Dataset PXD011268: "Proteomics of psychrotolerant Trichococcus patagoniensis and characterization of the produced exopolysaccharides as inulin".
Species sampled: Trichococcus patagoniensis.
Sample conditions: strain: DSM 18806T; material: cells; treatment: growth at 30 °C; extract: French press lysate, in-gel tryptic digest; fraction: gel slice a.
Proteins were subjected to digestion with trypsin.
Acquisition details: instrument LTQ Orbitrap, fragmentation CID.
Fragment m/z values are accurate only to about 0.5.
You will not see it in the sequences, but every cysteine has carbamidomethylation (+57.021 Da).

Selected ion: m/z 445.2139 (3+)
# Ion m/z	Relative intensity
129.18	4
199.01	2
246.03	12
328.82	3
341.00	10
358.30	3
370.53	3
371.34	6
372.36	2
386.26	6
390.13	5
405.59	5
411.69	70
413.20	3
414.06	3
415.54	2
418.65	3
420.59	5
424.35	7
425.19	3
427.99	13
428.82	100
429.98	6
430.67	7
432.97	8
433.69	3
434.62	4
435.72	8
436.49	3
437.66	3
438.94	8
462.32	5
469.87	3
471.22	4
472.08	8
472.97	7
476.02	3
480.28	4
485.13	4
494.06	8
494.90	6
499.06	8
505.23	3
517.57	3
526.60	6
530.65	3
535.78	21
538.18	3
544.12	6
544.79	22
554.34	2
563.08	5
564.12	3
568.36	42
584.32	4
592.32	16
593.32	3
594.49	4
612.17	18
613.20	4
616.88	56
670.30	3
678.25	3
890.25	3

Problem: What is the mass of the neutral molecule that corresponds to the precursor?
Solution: 1332.620 Da, where the mass equals 3 times (m/z − 1.00728).

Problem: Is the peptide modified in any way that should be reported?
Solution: Nope.

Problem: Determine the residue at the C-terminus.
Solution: K, lysine.

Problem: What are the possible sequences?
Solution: TPGREDDSTEVK
Assignment confidence: secure, 99%

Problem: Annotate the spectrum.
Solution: 246.03 [y2], 678.25 [y6], 568.36 [y10++], 616.88 [y11++], 411.69 [y11+++], 199.01 [b2], 328.82 [b6++], 386.26 [b7++], 480.28 [b9++], 544.79 [b10++], 535.78 [b10-H2O++]

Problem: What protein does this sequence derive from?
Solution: PTS system IIA component (Glc family) /PTS system IIB component (Glc family) /PTS system IIC component (Glc family) (C8U37_11112, A0A2T5IJD2), residues 420 to 431.

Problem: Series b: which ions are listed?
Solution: b2, b6, b7, b9 and b10.